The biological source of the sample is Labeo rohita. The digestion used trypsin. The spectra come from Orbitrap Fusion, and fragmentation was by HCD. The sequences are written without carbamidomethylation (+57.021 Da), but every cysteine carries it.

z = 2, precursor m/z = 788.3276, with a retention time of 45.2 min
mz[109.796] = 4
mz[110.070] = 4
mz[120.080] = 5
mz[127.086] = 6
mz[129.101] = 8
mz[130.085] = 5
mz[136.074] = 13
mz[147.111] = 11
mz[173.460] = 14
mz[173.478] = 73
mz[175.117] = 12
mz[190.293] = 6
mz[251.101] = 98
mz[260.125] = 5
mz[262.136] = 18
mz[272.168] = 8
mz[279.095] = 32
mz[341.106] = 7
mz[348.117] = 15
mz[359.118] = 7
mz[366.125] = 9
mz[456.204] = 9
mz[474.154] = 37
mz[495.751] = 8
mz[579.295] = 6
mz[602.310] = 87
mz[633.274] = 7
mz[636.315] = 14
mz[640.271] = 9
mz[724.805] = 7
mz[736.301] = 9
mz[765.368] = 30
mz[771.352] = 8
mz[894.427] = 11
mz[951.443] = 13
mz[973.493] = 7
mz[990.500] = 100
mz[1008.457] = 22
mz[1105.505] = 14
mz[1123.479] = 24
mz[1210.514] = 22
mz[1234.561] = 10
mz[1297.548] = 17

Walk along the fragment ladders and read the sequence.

With a charge of 2+, the precursor at m/z 788.3276 amounts to 1574.641 Da as a neutral molecule.

The y-ion series, read from the C-terminus, with a start of 19.018 (water plus a proton):
y1 147.111: +128.093 = K
y2 262.136: +115.025 = D
y ion 602.310: +340.174 = a gap that this step does not resolve
y ion 765.368: +163.058 = Y
y ion 894.427: +129.059 = E
y ion 951.443: +57.016 = G
y ion 1008.457: +57.014 = G
y ion 1123.479: +115.022 = D
y ion 1210.514: +87.035 = S
y ion 1297.548: +87.034 = S
Subtracting the last y ion from MH+: 278.10 = a gap that could be D + Y, or F + M

b series | from N-terminus | start H+ (1.007):
b2 279.095: +278.088 = a gap that could be D + Y, or M + M(+15.99)
b3 366.125: +87.030 = S

From these steps alone: (278.088 Da)SSDGGEY(340.174 Da)DK.

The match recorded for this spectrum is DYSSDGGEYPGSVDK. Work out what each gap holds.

278.088: DY, 278.090 by calculation
340.174: PGSV, 340.175 by calculation
Whole peptide: calculated 1574.637 Da, measured 1574.641.

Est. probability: 0.99
Peak identities: 129.101: y1-H2O+, 130.085: y1-NH3+, 136.074: Y immonium, 147.111: y1+, 251.101: a2+, 262.136: y2+, 279.095: b2+, 348.117: b3-H2O+, 359.118: int. DGGE, 366.125: b3+, 456.204: int. PGSVD, 602.310: y6+, 640.271: y13-H2O++, 765.368: y7+, 894.427: y8+, 951.443: y9+, 1008.457: y10+, 1123.479: y11+, 1210.514: y12+, 1297.548: y13+